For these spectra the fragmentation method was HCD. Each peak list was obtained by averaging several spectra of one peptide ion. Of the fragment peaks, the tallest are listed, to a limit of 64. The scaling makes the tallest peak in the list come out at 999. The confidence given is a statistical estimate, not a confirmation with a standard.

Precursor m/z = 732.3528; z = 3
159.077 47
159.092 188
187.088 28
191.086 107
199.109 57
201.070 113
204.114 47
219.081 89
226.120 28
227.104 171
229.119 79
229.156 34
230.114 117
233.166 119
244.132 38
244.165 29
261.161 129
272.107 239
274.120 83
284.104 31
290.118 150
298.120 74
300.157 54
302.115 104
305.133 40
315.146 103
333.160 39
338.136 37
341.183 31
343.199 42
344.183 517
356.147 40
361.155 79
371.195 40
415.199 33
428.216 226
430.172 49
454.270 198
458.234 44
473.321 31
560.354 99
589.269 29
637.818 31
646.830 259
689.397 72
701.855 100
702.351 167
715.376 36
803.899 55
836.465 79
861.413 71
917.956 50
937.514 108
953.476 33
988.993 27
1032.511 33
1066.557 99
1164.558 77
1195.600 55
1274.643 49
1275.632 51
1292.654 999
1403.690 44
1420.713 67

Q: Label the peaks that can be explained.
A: y4 = 473.321; y5 = 560.354; y6 = 689.397; y7 = 836.465; y8 = 937.514; y9 = 1066.557; y10 = 1195.600; y11 = 1292.654; y11++ = 646.830; y12 = 1420.713; y13++ = 803.899; y14++ = 861.413; y15++ = 917.956; y16++ = 953.476; y17++ = 988.993; y18++ = 1032.511; b2 = 219.081; b3 = 290.118; b4 = 361.155; b6 = 589.269; y11-H2O = 1274.643; y11-NH3 = 1275.632; y11-H2O++ = 637.818; y12-NH3 = 1403.690; y12-H2O++ = 701.855; y12-NH3++ = 702.351; b2-H2O = 201.070; b3-H2O = 272.107; a2 = 191.086; a4 = 333.160; int SA = 159.077; int PE-CO = 199.109; int QP = 226.120; int PE = 227.104; int LD = 229.119; int SAA = 230.114; int DW-CO = 274.120; int ALD = 300.157; int DW = 302.115; int WQ = 315.146; int PEE-H2O = 338.136; int SAAL = 343.199; int PEE = 356.147; int AALD = 371.195; int LDW = 415.199; int DWQ = 430.172; W immonium = 159.092

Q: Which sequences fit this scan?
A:
1) MSAALDWQPEETFESGIRK (0.99)